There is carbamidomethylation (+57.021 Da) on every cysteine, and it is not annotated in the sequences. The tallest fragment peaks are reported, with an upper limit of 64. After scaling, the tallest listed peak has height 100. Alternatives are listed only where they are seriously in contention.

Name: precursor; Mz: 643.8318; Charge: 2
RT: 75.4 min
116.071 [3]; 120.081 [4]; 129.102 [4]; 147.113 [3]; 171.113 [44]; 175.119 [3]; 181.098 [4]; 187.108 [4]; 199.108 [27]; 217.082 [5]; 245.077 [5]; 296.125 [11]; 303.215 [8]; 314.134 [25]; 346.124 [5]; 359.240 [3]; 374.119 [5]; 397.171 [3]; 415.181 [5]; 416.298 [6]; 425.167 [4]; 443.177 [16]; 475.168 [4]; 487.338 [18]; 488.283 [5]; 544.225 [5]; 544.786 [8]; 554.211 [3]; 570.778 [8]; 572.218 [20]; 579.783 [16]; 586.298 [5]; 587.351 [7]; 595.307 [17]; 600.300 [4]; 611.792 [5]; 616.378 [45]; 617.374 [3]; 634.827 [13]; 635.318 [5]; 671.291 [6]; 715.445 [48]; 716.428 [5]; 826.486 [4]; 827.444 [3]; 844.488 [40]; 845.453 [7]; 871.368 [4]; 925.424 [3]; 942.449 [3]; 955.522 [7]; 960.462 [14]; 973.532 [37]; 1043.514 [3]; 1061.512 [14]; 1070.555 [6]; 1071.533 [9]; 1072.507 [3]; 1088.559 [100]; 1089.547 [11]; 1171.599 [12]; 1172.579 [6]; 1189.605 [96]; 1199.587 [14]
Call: PTDEEVEAIRK [99%]
Precursor mass error: -1.8 ppm; Backbone bonds with an ion: 10 of 10; Protein's organism: Saccharomyces cerevisiae; Order not fixed by the main ion series: none
Labelled peaks: 129.102 y1-H2O, 147.113 y1, 171.113 a2, 181.098 b2-H2O, 199.108 b2, 217.082 int TD, 245.077 int DE, 296.125 b3-H2O, 303.215 y2, 314.134 b3, 346.124 int TDE, 374.119 int DEE, 415.181 a4, 416.298 y3, 425.167 b4-H2O, 443.177 b4, 475.168 int TDEE, 487.338 y4, 544.225 a5, 544.786 y9++, 554.211 b5-H2O, 570.778 b10++, 572.218 b5, 586.298 y10-H2O++, 595.307 y10++, 616.378 y5, 634.827 p-H2O++, 635.318 p-NH3++, 671.291 b6, 715.445 y6, 826.486 y7-H2O, 844.488 y7, 871.368 b8, 955.522 y8-H2O, 973.532 y8, 1070.555 y9-H2O, 1071.533 y9-NH3, 1088.559 y9, 1171.599 y10-H2O, 1172.579 y10-NH3, 1189.605 y10

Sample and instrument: Sample organism: Saccharomyces cerevisiae. Sample conditions: material: mitochondria. Enzyme used for proteolysis: trypsin. Instrument = Orbitrap Exploris 480.